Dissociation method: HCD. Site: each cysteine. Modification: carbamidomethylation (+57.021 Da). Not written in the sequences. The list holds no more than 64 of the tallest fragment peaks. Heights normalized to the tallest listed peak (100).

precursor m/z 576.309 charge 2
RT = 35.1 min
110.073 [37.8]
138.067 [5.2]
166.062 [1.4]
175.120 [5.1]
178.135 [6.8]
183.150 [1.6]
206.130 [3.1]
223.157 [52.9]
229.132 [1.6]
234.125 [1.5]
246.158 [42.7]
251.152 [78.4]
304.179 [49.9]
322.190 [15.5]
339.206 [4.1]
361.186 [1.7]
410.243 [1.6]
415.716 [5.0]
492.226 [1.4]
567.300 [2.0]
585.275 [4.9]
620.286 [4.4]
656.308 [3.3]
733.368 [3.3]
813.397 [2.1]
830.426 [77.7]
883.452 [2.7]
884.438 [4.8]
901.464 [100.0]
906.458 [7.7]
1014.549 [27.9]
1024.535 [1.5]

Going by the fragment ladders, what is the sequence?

The 2+ precursor ion, m/z 576.309, has neutral mass 1150.603 Da.

y series (read from the C-terminus; start 19.018, water plus a proton):
y1 175.120: +156.102 = R
y2 246.158: +71.038 = A
y3 361.186: +115.028 = D
y4 492.226: +131.040 = M
y5 620.286: +128.060 = Q
y6 733.368: +113.082 = L/I
y7 830.426: +97.058 = P
y8 901.464: +71.038 = A
y9 1014.549: +113.085 = L/I
MH+ minus the last y ion: 137.06 = H

b ladder (N-terminus first), start = proton (1.007):
b2 251.152: +250.145 = maybe H + L/I; order not shown
b3 322.190: +71.038 = A
b? 906.458: +584.268 = residues left unassigned
Remainder from the last b ion to MH+ minus water: 227.14 = maybe A + R, or L/I + N, or Q + V; order not shown

The peptide that matches is HLAPLQMDAR, with a calculated mass of 1150.592 Da. Note that the steps do not separate L from I.

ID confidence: 99%
Marked peaks: 110.073 -> immonium H, 175.120 -> y1, 223.157 -> a2, 229.132 -> y2-NH3, 246.158 -> y2, 251.152 -> b2, 304.179 -> b3-H2O, 322.190 -> b3, 339.206 -> int(PLQ), 361.186 -> y3, 410.243 -> int(APLQ), 415.716 -> y7(2+), 492.226 -> y4, 567.300 -> prec-H2O(2+), 585.275 -> int(PLQMD), 620.286 -> y5, 733.368 -> y6, 813.397 -> y7-NH3, 830.426 -> y7, 883.452 -> y8-H2O, 884.438 -> y8-NH3, 901.464 -> y8, 906.458 -> b8, 1014.549 -> y9